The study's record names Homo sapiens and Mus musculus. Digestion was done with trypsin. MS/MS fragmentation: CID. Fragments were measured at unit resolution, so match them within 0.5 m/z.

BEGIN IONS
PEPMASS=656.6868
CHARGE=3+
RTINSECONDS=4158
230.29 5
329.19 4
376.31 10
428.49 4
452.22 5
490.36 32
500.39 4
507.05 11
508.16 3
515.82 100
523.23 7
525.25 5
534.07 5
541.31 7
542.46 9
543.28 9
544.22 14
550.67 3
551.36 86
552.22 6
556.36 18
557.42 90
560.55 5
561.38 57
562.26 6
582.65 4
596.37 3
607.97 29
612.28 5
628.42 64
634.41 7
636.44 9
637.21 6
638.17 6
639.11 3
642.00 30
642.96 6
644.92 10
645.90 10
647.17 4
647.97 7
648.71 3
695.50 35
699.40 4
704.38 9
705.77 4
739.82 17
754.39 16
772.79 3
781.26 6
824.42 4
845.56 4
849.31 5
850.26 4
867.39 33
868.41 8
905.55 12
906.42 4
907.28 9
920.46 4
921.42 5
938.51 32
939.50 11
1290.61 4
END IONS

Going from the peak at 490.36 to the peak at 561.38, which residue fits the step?
The spacing of 71.02 matches alanine (A), whose residue mass is 71.04.

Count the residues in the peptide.
It contains 16 residues.

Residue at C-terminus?
That is lysine (K).

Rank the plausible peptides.
FMQTFVLAPEGSVANK[TMT6plex]
Assignment confidence: 0.99

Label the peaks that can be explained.
376.31 → y1
490.36 → y2
507.05 → y8-H2O++
515.82 → y8++
542.46 → y9-H2O++
543.28 → y3-H2O or y9-NH3++
551.36 → y9++
561.38 → y3
562.26 → y3 13C
607.97 → y10++
695.50 → b13-H2O++
704.38 → b13++
739.82 → b14++
754.39 → b6
845.56 → y14++
867.39 → b7
868.41 → b7 13C
920.46 → b8-H2O
938.51 → b8
939.50 → b8 13C
1290.61 → b12-H2O

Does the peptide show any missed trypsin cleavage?
The peptide contains none.

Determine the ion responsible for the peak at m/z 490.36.
The peak at m/z 490.36 is the ion y2, which here means the last 2 residues (NK), charge 1+.